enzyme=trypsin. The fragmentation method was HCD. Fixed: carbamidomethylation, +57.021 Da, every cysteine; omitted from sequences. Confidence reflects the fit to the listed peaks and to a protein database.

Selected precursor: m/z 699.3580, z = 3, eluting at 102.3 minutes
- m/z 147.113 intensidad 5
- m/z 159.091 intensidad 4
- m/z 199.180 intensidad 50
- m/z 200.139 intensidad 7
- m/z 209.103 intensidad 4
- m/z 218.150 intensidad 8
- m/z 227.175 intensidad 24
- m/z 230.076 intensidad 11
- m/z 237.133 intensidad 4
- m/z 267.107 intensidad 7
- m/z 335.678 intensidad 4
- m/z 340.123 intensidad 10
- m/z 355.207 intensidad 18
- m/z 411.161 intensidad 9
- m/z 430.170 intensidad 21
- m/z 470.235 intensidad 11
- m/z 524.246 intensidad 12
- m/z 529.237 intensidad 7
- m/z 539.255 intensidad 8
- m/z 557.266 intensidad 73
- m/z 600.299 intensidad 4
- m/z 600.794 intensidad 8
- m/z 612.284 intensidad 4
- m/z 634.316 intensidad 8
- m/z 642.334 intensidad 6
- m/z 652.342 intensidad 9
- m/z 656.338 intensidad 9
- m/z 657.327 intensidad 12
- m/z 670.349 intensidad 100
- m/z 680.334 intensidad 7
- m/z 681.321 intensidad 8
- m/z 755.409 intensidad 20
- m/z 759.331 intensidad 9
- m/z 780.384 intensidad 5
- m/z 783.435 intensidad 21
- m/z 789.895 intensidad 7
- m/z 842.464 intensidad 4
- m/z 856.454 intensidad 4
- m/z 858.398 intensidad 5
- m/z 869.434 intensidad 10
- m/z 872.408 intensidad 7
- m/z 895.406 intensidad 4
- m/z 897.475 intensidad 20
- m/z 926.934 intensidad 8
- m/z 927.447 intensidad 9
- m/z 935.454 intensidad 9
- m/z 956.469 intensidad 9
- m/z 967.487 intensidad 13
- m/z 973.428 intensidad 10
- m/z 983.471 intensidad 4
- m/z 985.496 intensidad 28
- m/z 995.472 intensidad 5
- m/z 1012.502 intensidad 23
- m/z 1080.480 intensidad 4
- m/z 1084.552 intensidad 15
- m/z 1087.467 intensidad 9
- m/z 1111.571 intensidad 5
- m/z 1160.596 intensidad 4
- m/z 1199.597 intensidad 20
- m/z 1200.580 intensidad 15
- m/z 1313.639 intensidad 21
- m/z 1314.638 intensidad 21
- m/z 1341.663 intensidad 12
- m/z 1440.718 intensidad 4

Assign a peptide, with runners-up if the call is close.
LLYEHVTEVDNLLSDHAK (0.99)

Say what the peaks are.
147.113 is y1 | 218.150 is y2 | 355.207 is y3 | 470.235 is y4 | 557.266 is y5 | 670.349 is y6 | 335.678 is y6++ | 783.435 is y7 | 897.475 is y8 | 1012.502 is y9 | 1111.571 is y10 | 1341.663 is y12 | 1440.718 is y13 | 935.454 is y16++ | 227.175 is b2 | 656.338 is b5 | 755.409 is b6 | 856.454 is b7 | 985.496 is b8 | 1084.552 is b9 | 1199.597 is b10 | 600.299 is b10++ | 1313.639 is b11 | 657.327 is b11++ | 200.139 is y2-H2O | 539.255 is y5-H2O | 652.342 is y6-H2O | 995.472 is y9-NH3 | 780.384 is y14-H2O++ | 926.934 is y16-NH3++ | 983.471 is y17-NH3++ | 967.487 is b8-H2O | 199.180 is a2 | 209.103 is int(HA) | 230.076 is int(DN) | 237.133 is int(HV) | 267.107 is int(EH) | 340.123 is int(SDH) | 411.161 is int(SDHA) | 430.170 is int(YEH) | 529.237 is int(YEHV) | 1314.638 is b11 13C

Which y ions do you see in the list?
y1, y2, y3, y4, y5, y6, y7, y8, y9, y10, y12, y13 and y16.

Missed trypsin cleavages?
Missed cleavages: none.